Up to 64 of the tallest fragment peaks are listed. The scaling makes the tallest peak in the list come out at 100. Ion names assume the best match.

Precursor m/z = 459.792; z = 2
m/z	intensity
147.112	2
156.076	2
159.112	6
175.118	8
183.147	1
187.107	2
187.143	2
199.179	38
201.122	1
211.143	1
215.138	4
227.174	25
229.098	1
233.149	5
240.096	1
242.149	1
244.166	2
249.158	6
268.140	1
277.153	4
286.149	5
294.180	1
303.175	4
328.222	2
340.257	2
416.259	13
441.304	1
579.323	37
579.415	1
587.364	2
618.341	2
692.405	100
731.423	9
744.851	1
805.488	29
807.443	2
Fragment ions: 175.12 y_1, 199.18 a_2, 227.17 b_2, 242.15 internal IQ, 249.16 internal LY-CO, 277.15 internal LY, 286.15 y_2-NH3, 303.18 y_2, 340.26 b_3, 416.26 y_3, 579.32 y_4, 692.41 y_5, 805.49 y_6
Ranked matches:
- ILLYIQR 0.99
Chemical formula: C44H75N11O10
Calculated monoisotopic mass: 917.5698 Da
Intensity explained: 84%
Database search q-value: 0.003
Source protein: Eukaryotic translation initiation factor 3 subunit L (EIF3L, Q9Y262)
Position in protein: 339-345
Species: Homo sapiens
Cleavage: one end was not made by the enzyme
Residues the ladder does not order: none

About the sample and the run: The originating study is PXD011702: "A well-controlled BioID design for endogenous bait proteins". Origin (species): Homo sapiens. The sample: strain: HCT116; material: cells; treatment: doxorubicin and biotin; dose: doxorubicin 1 µM; biotin 50 µM; time: 24 h; medium: McCoy's 5A with dialyzed FBS; extract: streptavidin enrichment of biotinylated proteins. The digestion used trypsin. The instrument in this experiment was Q Exactive. Fragment m/z values are singly charged equivalents where a charge could be assigned, and as recorded otherwise.